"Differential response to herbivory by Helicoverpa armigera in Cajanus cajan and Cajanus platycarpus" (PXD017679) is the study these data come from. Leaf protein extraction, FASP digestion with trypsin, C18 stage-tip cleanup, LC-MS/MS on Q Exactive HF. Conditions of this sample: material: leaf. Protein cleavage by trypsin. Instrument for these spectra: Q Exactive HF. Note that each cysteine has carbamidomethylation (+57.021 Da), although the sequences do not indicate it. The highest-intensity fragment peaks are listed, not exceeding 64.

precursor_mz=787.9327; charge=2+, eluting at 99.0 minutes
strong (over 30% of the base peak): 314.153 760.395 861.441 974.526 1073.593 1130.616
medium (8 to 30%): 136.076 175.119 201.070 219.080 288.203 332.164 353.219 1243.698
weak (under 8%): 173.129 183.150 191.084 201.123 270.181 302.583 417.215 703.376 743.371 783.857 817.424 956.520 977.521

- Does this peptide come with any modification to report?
  No, nothing to report.

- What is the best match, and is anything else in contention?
  MSIIGVLTGTQGEIR (confidence 99%)

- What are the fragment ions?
  173.13  internal SI-CO
175.12  y1
191.08  a2
201.07  b2-H2O
201.12  internal SI
219.08  b2
270.18  internal IGV
288.20  y2
314.15  b3-H2O
332.16  b3
703.38  y6
743.37  y7-NH3
760.40  y7
861.44  y8
956.52  y9-H2O
974.53  y9
1073.59  y10
1130.62  y11
1243.70  y12

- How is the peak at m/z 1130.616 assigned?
  m/z 1130.616 represents y11, namely the last 11 residues (GVLTGTQGEIR), charge 1+.

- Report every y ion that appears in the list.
  y1, y2, y6, y7, y8, y9, y10, y11 and y12.